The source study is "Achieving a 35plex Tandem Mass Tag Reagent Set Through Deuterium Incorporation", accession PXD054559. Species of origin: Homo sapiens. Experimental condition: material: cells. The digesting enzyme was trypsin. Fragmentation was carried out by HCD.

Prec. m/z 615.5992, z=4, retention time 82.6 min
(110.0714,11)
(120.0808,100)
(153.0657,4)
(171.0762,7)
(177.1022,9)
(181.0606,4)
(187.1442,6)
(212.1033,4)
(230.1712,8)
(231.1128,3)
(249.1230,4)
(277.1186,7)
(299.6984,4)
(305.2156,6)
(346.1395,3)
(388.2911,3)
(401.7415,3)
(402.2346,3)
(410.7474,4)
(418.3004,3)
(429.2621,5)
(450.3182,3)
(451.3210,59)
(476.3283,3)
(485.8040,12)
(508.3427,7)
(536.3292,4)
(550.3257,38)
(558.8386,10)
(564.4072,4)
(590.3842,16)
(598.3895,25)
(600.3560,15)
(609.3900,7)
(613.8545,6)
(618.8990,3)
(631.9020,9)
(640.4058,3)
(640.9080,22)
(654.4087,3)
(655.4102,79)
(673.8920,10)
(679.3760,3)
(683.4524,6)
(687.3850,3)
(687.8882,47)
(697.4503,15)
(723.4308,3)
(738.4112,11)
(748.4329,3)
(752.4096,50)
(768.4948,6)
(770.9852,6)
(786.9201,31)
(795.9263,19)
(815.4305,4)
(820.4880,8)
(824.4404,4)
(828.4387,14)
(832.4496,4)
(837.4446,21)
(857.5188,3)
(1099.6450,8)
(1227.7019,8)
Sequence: [TMTpro]-VRPAELEQFESTIGFK[TMTpro], probability 99%
PTMs: a TMTpro tag on the N-terminus and a TMTpro tag on K16; Formula: C100[13C]14H181N23[15N]4O32; Calculated monoisotopic mass: 2458.3717 Da; Precursor mass error: -1.6 ppm; Share of listed intensity explained: 66%; Backbone bonds with an ion: 11 of 15; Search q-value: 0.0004; Protein match: Band 4.1-like protein 2 (EPB41L2, O43491); Taxon: Homo sapiens
Ions assigned:
m/z 120.08: immonium F
m/z 249.12: int(FE-CO)
m/z 277.12: int(FE)
m/z 299.70: y2++
m/z 305.22: whole tag
m/z 429.26: b5++
m/z 451.32: y1+
m/z 485.80: b6++
m/z 550.33: b7++
m/z 598.39: y2+
m/z 640.41: b3-NH3+
m/z 655.41: y3+
m/z 679.38: b9-NH3++
m/z 687.89: b9++
m/z 752.41: b10++
m/z 768.49: y4+
m/z 786.92: b11-H2O++
m/z 795.93: b11++
m/z 837.44: b12-H2O++
m/z 857.52: b5+
m/z 1099.65: b7+
m/z 1227.70: b8+